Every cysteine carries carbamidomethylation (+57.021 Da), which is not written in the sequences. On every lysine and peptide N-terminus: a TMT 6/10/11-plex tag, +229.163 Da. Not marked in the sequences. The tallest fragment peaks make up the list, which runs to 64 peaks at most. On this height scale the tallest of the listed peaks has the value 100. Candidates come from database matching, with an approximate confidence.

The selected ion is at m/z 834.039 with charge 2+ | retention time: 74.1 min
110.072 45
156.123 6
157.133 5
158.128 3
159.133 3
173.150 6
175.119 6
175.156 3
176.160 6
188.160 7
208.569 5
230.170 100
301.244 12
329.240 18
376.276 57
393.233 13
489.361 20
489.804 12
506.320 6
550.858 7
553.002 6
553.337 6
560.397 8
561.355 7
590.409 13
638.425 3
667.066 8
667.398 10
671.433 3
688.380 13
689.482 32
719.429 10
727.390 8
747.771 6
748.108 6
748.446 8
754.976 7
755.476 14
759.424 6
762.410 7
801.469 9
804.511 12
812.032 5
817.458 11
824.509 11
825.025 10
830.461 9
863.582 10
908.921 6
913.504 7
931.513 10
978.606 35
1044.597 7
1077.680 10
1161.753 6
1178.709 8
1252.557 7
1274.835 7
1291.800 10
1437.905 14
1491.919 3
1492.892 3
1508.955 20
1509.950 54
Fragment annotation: {"y1 +K": 376.276, "y2 +L": 489.361, "y3 +T": 590.409, "y4 +V": 689.482, "y5 +D": 804.511, "y6 +K": 1161.753, "y7 +L": 1274.835, "b1 +Y": 393.233, "b2 +L": 506.320, "b3 +K": 863.582, "b4 +D": 978.606, "b4++": 489.804, "b5 +V": 1077.680, "b6 +T": 1178.709, "b7 +L": 1291.800, "prec-H2O++": 825.025, "intact tag": 230.170}
Best match: YLKDVTLK (near certain, 99%)
Chemical formula: C70[13C]12H138N13[15N]3O19
Calculated mass: 1666.0638 Da
Matched intensity: 45%
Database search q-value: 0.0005
Neutral mass: 1666.063 Da
Residues whose order the peaks leave open: none

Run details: Organism(s): Mus musculus. Conditions of this sample: material: bone marrow myeloid progenitor cells (Lineage- Sca1- Kit+); genotypes mixed: control (Elp3 floxed) and Elp3-deficient (Elp3 floxed vav-iCre), 3 each. Peptides were produced with trypsin as the protease. Analysis was carried out on Q Exactive.